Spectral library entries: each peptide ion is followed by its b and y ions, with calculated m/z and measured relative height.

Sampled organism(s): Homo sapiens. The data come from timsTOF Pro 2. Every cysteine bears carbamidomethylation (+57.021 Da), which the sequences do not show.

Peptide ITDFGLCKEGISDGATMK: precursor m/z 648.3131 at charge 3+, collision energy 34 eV
278.15	549	y2
330.17	502	b3
507.26	648	y5
561.27	450	b10(2+)
568.78	999	y11(2+)
647.34	409	b6
648.80	216	y12(2+)
705.34	660	y13(2+)
709.32	427	y7
733.85	421	y14(2+)
807.37	298	b7
807.39	806	y15(2+)
864.90	485	y16(2+)
879.42	321	y9
915.42	619	y17(2+)
1008.47	467	y10
1121.53	391	b10
1136.56	350	y11
1234.61	257	b11
1296.59	210	y12

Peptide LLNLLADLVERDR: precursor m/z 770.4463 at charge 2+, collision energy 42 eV
341.22	173	b3
454.30	509	b4
575.29	500	y4
638.42	221	b6
674.36	999	y5
753.45	951	b7
787.44	577	y6
902.47	653	y7
973.51	663	y8
1086.59	451	y9
1199.67	451	y10
1313.72	336	y11
1365.77	490	b12

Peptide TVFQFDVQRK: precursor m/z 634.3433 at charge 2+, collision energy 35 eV
431.27	514	y3
476.25	761	b4
530.34	633	y4
645.37	732	y5
738.35	831	b6
792.44	999	y6
920.49	326	y7
965.47	544	b8
1067.56	752	y8

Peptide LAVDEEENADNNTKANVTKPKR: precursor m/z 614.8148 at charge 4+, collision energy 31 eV
399.22	455	b4
400.27	251	y3
457.28	707	y8(2+)
528.36	415	y4
628.88	890	y11(2+)
629.41	714	y5
657.31	652	b6
685.90	741	y12(2+)
728.48	313	y6
743.41	591	y13(2+)
778.93	999	y14(2+)
786.35	150	b7
835.95	619	y15(2+)
842.52	285	y7
900.39	449	b8
900.47	652	y16(2+)
964.99	238	y17(2+)
1029.51	612	y18(2+)
1086.46	469	b10
1087.03	530	y19(2+)
1200.50	353	b11

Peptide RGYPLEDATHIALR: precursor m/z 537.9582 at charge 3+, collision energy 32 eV
294.17	999	b5(2+)
305.20	640	y5(2+)
359.24	743	y3
472.32	529	y4
474.25	580	b4
570.78	862	b10(2+)
587.33	572	b5
609.38	692	y5
618.34	606	y11(2+)
662.84	623	b12(2+)
710.43	615	y6
716.37	196	b6
831.40	546	b7
896.49	461	y8
902.44	171	b8
1003.48	546	b9
1025.54	384	y9

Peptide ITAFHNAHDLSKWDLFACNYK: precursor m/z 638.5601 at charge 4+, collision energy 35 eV
570.30	999	b5
584.25	571	y4
655.29	523	y5
668.34	885	b12(2+)
802.36	809	y6
915.44	790	y7
948.97	438	b16(2+)
1030.47	552	y8
1216.55	361	y9

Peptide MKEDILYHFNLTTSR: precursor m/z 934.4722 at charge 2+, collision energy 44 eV
504.21	654	b4
691.37	785	y6
730.38	987	b6
893.44	785	b7
975.50	999	y8
1030.50	761	b8
1138.56	678	y9
1251.65	559	y10
1505.75	642	b12